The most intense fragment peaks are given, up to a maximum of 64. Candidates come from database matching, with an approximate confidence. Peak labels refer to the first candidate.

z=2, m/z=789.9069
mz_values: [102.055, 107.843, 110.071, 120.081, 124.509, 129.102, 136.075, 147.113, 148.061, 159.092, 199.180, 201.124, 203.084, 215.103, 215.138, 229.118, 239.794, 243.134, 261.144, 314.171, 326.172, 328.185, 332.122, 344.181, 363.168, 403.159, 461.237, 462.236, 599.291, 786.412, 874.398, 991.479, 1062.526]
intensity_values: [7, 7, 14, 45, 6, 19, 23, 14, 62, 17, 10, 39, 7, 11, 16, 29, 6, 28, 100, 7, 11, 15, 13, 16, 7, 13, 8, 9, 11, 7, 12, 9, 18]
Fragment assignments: 102.055 [immonium E] | 120.081 [immonium F] | 148.061 [y1+] | 159.092 [immonium W] | 201.124 [internal-DI-CO] | 215.103 [internal-VD] | 215.138 [a2+] | 229.118 [internal-DI] | 243.134 [b2+] | 261.144 [y2+] | 314.171 [internal-VVD] | 326.172 [b3-H2O+] | 328.185 [internal-VDI] | 344.181 [b3+] | 363.168 [internal-SQF] | 461.237 [internal-FVVD] | 462.236 [internal-SQFV] | 991.479 [b8+]
Peptide: LETWSQFVVDILE - 90%
Formula: C74H111N15O23 | Calculated mass: 1577.7977 Da | Mass error: +1.0 ppm | Explained intensity: 71% | Bonds covered: 5 of 12 | From protein: Protein YmaB (ymaB, P50619) | Protein positions: 194-206 | Precursor neutral mass: 1577.799 Da | Residues the ladder does not order: L1-E2, W4-V8, V9-I11

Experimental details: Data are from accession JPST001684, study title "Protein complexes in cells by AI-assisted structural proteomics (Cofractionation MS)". The sample was obtained from Bacillus subtilis subsp. subtilis str. 168. Recorded for this sample: strain: 168. Protein digestion was performed with trypsin. Instrument for these spectra: Q Exactive.